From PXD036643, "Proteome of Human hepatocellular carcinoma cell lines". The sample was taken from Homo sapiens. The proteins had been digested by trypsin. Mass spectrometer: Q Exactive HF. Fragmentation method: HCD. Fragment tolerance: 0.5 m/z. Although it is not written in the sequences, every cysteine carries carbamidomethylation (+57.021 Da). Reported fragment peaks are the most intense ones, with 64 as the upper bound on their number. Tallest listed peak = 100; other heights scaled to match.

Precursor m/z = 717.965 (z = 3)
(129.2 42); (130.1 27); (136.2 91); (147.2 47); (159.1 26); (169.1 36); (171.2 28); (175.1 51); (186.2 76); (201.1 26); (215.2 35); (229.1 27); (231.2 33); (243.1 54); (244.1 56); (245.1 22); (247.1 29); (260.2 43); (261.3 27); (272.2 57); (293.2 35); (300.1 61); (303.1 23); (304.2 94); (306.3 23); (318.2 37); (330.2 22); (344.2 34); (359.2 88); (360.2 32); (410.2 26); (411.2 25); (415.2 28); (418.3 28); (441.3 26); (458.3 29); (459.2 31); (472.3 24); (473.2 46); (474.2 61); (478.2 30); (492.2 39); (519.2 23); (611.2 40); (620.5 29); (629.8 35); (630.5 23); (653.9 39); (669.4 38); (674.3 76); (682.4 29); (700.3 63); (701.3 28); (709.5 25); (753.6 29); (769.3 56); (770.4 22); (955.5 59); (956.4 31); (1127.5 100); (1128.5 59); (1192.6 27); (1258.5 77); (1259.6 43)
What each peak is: y(1) (175.1); y(2) (272.2); y(3) (359.2); y(4) (474.2); y(5) (611.2); y(5) 2+ (306.3); y(6) (682.4); y(7) (769.3); y(9) (955.5); y(11) (1127.5); y(12) (1258.5); y(12) 2+ (629.8); b(2) (186.2); b(4) (478.2); b(2)-NH3 (169.1); imm. Y (136.2); y(7) M+1 (770.4); y(9) M+1 (956.4); y(11) M+1 (1128.5); y(12) M+1 (1259.6)
Interpretation: ANYESTEVMGDGESAHDSPR (0.99)
Modified residues: none; Calculated mass: 2150.8811 Da; Intensity explained: 41%; Bonds covered: 12 of 19; Precursor neutral mass: 2150.873 Da; Specificity: one end was not made by the enzyme